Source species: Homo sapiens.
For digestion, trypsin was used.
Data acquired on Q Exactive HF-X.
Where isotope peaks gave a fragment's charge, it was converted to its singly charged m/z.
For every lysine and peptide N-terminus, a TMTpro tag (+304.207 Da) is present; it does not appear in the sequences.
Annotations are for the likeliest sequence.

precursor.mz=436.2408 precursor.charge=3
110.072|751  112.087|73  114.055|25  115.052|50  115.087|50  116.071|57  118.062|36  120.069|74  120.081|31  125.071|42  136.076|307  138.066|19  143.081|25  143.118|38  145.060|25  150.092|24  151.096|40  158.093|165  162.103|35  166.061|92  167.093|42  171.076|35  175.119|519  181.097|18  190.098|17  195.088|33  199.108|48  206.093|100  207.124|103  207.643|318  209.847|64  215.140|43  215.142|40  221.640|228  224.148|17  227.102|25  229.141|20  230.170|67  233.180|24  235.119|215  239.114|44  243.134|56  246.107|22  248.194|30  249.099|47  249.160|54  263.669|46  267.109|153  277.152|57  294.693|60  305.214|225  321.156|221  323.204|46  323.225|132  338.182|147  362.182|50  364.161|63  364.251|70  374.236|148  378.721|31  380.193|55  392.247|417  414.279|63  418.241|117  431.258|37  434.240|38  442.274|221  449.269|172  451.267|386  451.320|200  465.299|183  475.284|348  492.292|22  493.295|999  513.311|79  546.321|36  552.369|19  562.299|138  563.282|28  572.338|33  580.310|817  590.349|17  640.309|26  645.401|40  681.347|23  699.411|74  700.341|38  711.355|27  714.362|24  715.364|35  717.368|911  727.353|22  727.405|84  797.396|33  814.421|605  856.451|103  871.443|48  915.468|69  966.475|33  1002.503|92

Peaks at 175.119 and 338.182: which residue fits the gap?
A difference of 163.063 is observed; it matches tyrosine (Y), residue mass 163.063.

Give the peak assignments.
H immonium (110.072), R-17 immonium (112.087), Y immonium (136.076), y1-17 (158.093), y1 (175.119), internal TP-18 (181.097), internal TP (199.108), internal PH-28 (207.124), internal EL-28 (215.140), internal PH (235.119), internal HE-28 (239.114), internal EL (243.134), internal HE-18 (249.099), internal HE (267.109), whole tag (305.214), y2-17 (321.156), y2 (338.182), internal HEL-18 (362.182), internal PHE (364.161), a1 (364.251), internal HEL (380.193), b1 (392.247), y3-17 (434.240), y3 (451.267), a2 (465.299), b2-18 (475.284), b2 (493.295), y4-18 (562.299), y4-17 (563.282), b3-18 (572.338), y4 (580.310), b3 (590.349), internal PHELY (640.309), a4 (699.411), y5-17 (700.341), y5 (717.368), b4 (727.405), y6-17 (797.396), y6 (814.421), b5 (856.451), y7 (915.468)

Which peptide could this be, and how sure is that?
{"STPHELYR": "99%"}

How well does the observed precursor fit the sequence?
The deviation from the calculated m/z of 436.2407 is +0.3 ppm.